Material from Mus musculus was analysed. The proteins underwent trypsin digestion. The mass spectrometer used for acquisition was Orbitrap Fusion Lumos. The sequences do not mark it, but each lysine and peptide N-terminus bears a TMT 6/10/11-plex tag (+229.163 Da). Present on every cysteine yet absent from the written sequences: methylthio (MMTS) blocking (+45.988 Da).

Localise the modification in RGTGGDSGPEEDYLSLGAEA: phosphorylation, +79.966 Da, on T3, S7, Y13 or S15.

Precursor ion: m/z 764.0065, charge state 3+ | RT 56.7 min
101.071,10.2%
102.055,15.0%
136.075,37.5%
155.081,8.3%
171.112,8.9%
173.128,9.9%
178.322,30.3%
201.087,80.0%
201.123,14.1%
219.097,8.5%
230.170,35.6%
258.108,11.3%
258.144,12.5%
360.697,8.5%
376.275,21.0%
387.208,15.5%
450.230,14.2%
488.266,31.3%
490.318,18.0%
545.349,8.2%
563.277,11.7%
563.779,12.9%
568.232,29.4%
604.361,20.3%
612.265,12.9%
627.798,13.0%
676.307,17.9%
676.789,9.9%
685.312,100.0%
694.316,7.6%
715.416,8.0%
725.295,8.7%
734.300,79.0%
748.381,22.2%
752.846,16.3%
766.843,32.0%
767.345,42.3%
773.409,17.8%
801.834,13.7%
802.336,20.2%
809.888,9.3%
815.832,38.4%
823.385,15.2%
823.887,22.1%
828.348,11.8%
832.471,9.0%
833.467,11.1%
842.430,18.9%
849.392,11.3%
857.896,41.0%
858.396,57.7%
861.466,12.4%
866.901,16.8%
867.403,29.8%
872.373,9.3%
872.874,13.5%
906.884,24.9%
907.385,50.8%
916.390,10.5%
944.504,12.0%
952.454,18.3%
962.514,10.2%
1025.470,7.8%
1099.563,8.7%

The peptide is RGTGGDS(ph)GPEEDYLSLGAEA, with the modification on S7. Compatible with b6²⁺ at 387.208 and b6 at 773.409: S7. Not compatible: T3. Looking at b10²⁺ at 612.265, b11²⁺ at 676.789 and b12²⁺ at 734.300, the match is with S7, not with Y13. S7 accounts for b10²⁺ at 612.265, b12²⁺ at 734.300 and b13²⁺ at 815.832, which S15 cannot do.

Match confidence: 0.99
Peak labels: 102.055: imm. E; 136.075: imm. Y; 155.081: internal GP; 171.112: internal LG; 173.128: internal LS-CO; 201.087: y2-H2O; 201.123: internal LS; 219.097: y2; 230.170: whole tag; 258.108: internal GAE; 258.144: internal SLG; 387.208: b6²⁺; 450.230: b8-H3PO4²⁺; 563.277: b10-H3PO4²⁺; 563.779: b10-H3PO4²⁺ 13C; 612.265: b10²⁺; 627.798: b11-H3PO4²⁺; 676.789: b11²⁺; 685.312: b12-H3PO4²⁺; 725.295: b12-H2O²⁺; 734.300: b12²⁺; 766.843: b13-H3PO4²⁺; 767.345: b13-H3PO4²⁺ 13C; 773.409: b6; 815.832: b13²⁺; 823.385: b14-H3PO4²⁺; 823.887: b14-H3PO4²⁺ 13C; 842.430: b7-H3PO4; 866.901: b15-H3PO4²⁺; 867.403: b15-H3PO4²⁺ 13C; 872.373: b14²⁺; 872.874: b14²⁺ 13C; 906.884: b15-H2O²⁺; 907.385: b15-H2O²⁺ 13C